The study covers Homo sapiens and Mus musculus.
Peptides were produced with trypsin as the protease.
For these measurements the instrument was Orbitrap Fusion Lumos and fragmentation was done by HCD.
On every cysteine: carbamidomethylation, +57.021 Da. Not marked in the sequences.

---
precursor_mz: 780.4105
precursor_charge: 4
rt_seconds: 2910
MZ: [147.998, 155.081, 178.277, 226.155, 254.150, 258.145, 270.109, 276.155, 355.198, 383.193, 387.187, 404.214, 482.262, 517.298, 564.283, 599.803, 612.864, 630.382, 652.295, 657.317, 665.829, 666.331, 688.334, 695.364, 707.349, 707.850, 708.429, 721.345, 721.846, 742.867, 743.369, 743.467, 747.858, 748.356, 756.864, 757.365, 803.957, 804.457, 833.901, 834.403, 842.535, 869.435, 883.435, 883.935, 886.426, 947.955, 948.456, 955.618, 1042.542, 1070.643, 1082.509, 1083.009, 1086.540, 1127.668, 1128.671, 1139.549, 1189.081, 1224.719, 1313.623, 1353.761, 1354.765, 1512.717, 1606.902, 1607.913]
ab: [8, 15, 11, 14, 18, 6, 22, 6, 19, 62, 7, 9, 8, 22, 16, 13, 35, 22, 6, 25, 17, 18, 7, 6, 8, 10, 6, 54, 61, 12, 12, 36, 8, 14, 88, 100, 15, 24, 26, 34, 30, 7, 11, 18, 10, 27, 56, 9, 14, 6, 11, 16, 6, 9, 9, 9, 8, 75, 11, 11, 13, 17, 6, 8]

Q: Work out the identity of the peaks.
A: 276.155 = y2 +EK, 404.214 = y3 +Q, 517.298 = y4 +L, 630.382 = y5 +L, 743.467 = y6 +L, 842.535 = y7 +V, 955.618 = y8 +I, 1070.643 = y9 +D, 1127.668 = y10 +G, 1224.719 = y11 +P, 612.864 = y11(2+), 1353.761 = y12 +E, 1606.902 = y15 +PGV, 803.957 = y15(2+), 564.283 = b10(2+), 599.803 = b11(2+) +A, 1313.623 = b12 +D, 657.317 = b12(2+), 721.345 = b13(2+) +Q, 1512.717 = b14 +A, 756.864 = b14(2+), 833.901 = b16(2+) +PG, 883.435 = b17(2+) +V, 947.955 = b18(2+) +E, 1082.509 = b21(2+) +PGD, 258.145 = y2-H2O, 387.187 = y3-NH3, 747.858 = b14-H2O(2+), 748.356 = b14-NH3(2+), 155.081 = int PG, 254.150 = int PGV, 270.109 = int PGD, 383.193 = int PGVE, 482.262 = int PGDIV, 721.846 = b13(2+) M+1, 757.365 = b14(2+) M+1, 804.457 = y15(2+) M+1, 834.403 = b16(2+) M+1, 883.935 = b17(2+) M+1, 948.456 = b18(2+) M+1, 1083.009 = b21(2+) M+1, 1128.671 = y10 M+1, 1354.765 = y12 M+1, 1607.913 = y15 M+1

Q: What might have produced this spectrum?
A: HGQRITFTGEADQAPGVEPGDIVLLLQEK
Match confidence: 99%

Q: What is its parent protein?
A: DnaJ homolog subfamily A member 2 (DNAJA2, O60884, Homo sapiens), residues 227 to 255 (other genes whose proteins hold it: 1).

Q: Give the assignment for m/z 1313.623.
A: Identity of m/z 1313.623: b12 - the first 12 residues (HGQRITFTGEAD), charge 1+.

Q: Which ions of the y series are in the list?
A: y2, y3, y4, y5, y6, y7, y8, y9, y10, y11, y12 and y15.